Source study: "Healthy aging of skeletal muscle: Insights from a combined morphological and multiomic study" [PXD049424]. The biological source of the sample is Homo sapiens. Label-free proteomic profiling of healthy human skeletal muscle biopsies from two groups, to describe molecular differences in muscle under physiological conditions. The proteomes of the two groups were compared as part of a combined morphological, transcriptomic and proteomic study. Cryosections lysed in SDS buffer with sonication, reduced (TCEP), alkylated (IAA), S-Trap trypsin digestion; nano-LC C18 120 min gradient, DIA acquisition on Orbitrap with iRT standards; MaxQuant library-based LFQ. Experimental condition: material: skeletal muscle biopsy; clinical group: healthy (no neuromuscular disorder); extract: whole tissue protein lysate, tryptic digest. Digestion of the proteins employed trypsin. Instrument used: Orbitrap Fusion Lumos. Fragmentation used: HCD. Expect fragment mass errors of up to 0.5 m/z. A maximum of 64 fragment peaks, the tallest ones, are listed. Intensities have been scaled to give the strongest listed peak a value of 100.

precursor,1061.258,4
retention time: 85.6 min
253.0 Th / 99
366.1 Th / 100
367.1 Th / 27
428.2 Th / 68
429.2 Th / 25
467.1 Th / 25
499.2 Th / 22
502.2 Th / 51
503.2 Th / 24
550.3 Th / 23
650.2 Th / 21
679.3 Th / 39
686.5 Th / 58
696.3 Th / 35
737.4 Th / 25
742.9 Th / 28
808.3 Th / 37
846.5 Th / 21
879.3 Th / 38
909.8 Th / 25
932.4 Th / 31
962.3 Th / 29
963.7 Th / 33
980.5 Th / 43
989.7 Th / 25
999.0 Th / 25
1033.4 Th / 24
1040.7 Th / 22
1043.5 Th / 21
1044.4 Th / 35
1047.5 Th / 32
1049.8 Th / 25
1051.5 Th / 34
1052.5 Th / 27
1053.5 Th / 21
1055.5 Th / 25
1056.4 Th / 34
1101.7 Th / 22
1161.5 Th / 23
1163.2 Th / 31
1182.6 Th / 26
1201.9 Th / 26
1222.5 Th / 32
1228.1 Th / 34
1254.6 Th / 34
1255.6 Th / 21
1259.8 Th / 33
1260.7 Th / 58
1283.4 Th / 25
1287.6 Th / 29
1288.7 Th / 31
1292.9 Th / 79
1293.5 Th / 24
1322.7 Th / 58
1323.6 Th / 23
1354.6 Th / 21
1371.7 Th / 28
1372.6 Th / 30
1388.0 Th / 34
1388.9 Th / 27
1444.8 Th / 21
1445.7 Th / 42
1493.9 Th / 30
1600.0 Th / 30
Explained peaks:
mz,ion
502.2,y4
696.3,y6 +GH
932.4,y8 +HV
1047.5,y9 +D
1371.7,y12 +PNL
686.5,y12(2+)
742.9,y13(2+) +L
1445.7,y26(2+)
963.7,y26(3+)
1600.0,y29(2+) +PLV
1260.7,y34(3+)
253.0,b2 +DH
366.1,b3 +L
1044.4,b9
1254.6,b11 +PL
879.3,b16(2+)
679.3,y6-17
1354.6,y12-17
1201.9,b33(3+) or b22-18(2+)
1292.9,b23(2+) or y35(3+)
367.1,b3 M+1
1255.6,b11 M+1
1372.6,y12 M+1
Sequence: DHLPPPEEEPLVLMCGPPPMIQYACLPNLDHVGHPTER
Confidence: high
Modified residues: none
Matched intensity: 45%
Cleavages seen: 13 of 37
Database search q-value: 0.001
Protein: NADH-cytochrome b5 reductase 3 (CYB5R3, P00387)
Location: 260-297
Taxon: Homo sapiens
Precursor neutral mass: 4241.003 Da
Order not fixed by the main ion series: D1-H2, P5-E9, P10-L11, L13-G16, P17-C25, P27-L29, H31-V32, G33-H34, P35-R38